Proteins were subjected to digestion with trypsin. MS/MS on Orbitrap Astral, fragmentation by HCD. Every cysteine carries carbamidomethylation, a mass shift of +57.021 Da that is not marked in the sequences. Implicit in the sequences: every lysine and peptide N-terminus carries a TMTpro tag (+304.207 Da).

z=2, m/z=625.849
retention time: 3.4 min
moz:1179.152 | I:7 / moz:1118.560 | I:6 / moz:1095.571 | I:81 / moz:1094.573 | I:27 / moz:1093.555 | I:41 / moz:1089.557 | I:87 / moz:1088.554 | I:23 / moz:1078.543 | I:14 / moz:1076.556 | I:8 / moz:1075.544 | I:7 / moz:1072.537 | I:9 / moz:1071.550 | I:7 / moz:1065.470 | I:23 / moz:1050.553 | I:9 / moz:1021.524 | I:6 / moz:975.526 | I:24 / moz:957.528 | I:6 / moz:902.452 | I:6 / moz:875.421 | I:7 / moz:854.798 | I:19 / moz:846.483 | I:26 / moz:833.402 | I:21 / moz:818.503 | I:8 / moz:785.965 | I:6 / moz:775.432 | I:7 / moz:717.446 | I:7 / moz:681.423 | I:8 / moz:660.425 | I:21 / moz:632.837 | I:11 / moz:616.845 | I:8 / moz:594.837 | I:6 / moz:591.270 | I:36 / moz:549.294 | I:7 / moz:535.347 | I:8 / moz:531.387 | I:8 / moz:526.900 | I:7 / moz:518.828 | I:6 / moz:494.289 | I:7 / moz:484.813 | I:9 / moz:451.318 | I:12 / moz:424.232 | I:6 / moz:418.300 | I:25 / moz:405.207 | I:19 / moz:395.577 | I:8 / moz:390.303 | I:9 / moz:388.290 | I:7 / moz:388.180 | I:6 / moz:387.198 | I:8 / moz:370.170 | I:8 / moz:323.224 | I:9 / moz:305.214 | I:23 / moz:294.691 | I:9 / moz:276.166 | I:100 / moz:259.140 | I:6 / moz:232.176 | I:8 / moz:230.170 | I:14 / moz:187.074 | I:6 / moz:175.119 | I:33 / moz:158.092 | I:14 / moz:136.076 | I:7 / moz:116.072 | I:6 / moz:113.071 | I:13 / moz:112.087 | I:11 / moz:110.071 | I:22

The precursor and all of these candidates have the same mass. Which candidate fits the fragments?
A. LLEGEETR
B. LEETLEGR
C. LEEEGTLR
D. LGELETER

A, peptide LLEGEETR. The b and y ion matches total 11 for A, 3 for B, 3 for C and 6 for D.

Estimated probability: 0.99
Assignments: {"imm(R-NH3)": 112.087, "y(1)-NH3": 158.092, "y(1)": 175.119, "y(2)-NH3": 259.140, "y(2)": 276.166, "tag ion": 305.214, "y(3)-H2O": 387.198, "y(3)-NH3": 388.180, "a(1)": 390.303, "y(3)": 405.207, "b(1)": 418.300, "b(2)": 531.387, "y(5)": 591.270, "precursor-H2O²⁺": 616.845, "b(3)": 660.425, "b(4)": 717.446, "y(7)": 833.402, "b(5)": 846.483, "b(6)-H2O": 957.528, "b(6)": 975.526}